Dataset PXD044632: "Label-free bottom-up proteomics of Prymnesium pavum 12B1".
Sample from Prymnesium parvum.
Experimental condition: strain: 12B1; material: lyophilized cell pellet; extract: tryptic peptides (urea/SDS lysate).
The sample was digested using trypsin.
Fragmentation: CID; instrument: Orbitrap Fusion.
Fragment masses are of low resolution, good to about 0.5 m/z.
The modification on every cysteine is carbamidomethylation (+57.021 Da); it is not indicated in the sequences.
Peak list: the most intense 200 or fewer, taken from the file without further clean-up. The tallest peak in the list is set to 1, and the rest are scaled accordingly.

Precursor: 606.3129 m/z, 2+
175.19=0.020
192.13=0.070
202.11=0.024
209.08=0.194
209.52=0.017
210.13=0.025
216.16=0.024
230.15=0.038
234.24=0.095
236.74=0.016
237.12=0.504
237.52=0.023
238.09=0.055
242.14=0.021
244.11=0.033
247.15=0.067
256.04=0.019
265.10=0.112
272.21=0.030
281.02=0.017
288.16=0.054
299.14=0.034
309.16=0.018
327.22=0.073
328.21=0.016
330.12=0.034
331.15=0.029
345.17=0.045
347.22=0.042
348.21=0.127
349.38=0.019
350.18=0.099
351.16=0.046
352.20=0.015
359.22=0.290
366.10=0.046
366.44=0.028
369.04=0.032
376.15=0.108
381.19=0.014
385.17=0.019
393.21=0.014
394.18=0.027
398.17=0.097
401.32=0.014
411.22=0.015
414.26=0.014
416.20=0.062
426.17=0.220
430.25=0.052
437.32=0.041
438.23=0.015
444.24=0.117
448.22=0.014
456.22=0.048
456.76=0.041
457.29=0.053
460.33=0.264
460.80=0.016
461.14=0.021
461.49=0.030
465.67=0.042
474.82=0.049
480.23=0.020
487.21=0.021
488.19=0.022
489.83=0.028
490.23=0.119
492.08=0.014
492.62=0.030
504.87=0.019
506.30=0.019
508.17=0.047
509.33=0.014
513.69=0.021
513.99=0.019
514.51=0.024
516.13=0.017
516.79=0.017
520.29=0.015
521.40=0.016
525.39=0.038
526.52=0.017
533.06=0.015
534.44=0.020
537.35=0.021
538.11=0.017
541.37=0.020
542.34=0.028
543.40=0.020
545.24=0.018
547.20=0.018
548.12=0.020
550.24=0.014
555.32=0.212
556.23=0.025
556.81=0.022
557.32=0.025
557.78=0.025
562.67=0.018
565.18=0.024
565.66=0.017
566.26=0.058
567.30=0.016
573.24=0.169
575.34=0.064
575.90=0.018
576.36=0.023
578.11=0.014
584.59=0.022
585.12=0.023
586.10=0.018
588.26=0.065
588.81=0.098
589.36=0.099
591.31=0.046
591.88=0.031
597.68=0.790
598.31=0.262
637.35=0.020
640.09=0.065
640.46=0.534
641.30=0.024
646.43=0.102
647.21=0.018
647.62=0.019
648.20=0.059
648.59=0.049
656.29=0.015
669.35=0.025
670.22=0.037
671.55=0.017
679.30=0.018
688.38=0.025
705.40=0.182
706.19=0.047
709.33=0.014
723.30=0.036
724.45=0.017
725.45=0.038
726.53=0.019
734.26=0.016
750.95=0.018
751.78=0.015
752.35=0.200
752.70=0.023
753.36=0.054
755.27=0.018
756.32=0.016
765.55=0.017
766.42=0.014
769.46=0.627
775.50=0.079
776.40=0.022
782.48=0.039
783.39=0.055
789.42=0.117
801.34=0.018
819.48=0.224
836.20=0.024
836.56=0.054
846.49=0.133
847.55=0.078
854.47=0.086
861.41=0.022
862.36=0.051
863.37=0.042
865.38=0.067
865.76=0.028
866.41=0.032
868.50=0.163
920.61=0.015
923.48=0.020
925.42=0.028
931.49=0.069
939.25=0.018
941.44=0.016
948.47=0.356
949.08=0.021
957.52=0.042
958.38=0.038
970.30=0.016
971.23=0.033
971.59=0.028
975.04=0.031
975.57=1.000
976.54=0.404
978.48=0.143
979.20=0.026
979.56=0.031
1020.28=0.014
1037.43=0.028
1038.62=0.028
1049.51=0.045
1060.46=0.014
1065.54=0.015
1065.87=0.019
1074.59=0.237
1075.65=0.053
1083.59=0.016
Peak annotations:
ion	m/z
y9+	975.57
precursor-H2O++	597.68
b2+	237.12
y9+ iso1	976.54
y4+	460.33
y10+	1074.59
b7+	752.35
a2+	209.08
b9+	978.48
y8+	846.49
b3-H2O+	348.21
y6+	646.43
y2+	234.24
y7+	775.50
b8+	865.38
y5+	575.34
b5+	566.26
y10+ iso1	1075.65
b3+	366.10
y3+	347.22
y9-H2O+	957.52
b4+	437.32
y5-H2O+	557.32
y2-H2O+	216.16
y7+ iso1	776.40
b5+ iso1	567.30
b4+ iso1	438.23
Possible sequences:
- HVEAEADLLSK (very high)
Modified residues: none
Theoretical neutral mass: 1210.6194 Da
Cleavages seen: 9 of 10
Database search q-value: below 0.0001
Protein: Coatomer subunit gamma (AB1Y20_008390, A0AB34IQC3)
Residues: 653-663
Species: Prymnesium parvum
Order taken from the database: S10-K11